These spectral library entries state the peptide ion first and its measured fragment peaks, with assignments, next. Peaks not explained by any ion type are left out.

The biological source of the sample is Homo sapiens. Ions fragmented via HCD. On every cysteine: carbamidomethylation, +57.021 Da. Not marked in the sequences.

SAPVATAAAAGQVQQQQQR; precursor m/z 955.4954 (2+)
- [169.134,14.83] internal PV-CO
- [175.119,7.16] y1
- [197.129,15.88] internal PV
- [256.129,6.74] b3
- [268.165,21.45] internal APV
- [286.150,33.84] y2-NH3
- [303.179,5.62] y2
- [337.187,13.50] b4-H2O
- [369.213,12.82] internal PVAT
- [408.226,14.84] b5-H2O
- [426.234,6.88] b5
- [431.238,11.79] y3
- [440.249,5.90] internal PVATA
- [509.276,14.33] b6-H2O
- [559.293,17.00] y4
- [580.309,21.11] b7-H2O
- [598.321,13.76] b7
- [651.345,19.74] b8-H2O
- [669.357,13.57] b8
- [687.344,21.04] y5
- [722.383,11.74] b9-H2O
- [740.390,6.78] b9
- [793.418,5.69] b10-H2O
- [811.443,5.24] b10
- [815.409,26.76] y6
- [867.460,5.55] y17-H2O++
- [868.460,11.73] b11
- [876.455,5.20] y17++
- [914.477,18.36] y7
- [1042.537,15.49] y8
- [1099.558,100.00] y9
- [1170.595,73.54] y10
- [1241.633,59.91] y11
- [1312.667,52.49] y12
- [1383.720,22.35] y13
- [1484.747,22.27] y14
Confidence: 0.99